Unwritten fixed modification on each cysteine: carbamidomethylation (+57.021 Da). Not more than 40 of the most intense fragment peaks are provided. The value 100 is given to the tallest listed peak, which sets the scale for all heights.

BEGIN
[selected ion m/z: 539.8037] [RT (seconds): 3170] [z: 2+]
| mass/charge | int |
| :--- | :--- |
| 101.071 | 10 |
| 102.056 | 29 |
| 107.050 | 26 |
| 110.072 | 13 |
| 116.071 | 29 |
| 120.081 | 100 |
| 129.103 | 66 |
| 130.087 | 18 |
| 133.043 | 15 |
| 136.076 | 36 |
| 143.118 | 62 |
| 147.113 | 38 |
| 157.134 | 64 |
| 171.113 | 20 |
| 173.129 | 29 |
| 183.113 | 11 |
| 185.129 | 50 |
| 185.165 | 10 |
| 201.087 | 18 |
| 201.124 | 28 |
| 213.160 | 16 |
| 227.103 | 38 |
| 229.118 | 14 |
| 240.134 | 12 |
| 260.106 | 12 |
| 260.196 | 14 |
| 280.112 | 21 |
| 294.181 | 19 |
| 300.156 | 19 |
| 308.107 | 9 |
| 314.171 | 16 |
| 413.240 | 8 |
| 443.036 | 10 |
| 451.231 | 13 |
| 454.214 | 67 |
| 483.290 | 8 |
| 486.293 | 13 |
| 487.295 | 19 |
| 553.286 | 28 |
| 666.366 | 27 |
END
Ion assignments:
mz,ion
147.113,y1
294.181,y2
454.214,y3
553.286,y4
666.366,y5
185.129,b2
314.171,b3
413.240,b4
129.103,y1-H2O
130.087,y1-NH3
157.134,a2
185.165,VL-CO internal
201.087,AE internal
201.124,EV-CO internal
213.160,VL internal
229.118,EV internal
260.106,VC internal
280.112,CF-CO internal
300.156,AEV internal
308.107,CF internal
102.056,imm(E)
120.081,imm(F)
133.043,imm(C(cam))
Candidates, best first:
1. IAEVLVCFK - 99%
Modified residues: only the fixed ones; Calculated mass: 1077.5893 Da; Precursor mass error: +3.3 ppm; Share of listed intensity explained: 66%; Measured neutral mass: 1077.593 Da

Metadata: The sample: material: cell pellet. The peptides result from digestion with trypsin. Instrument: Q Exactive.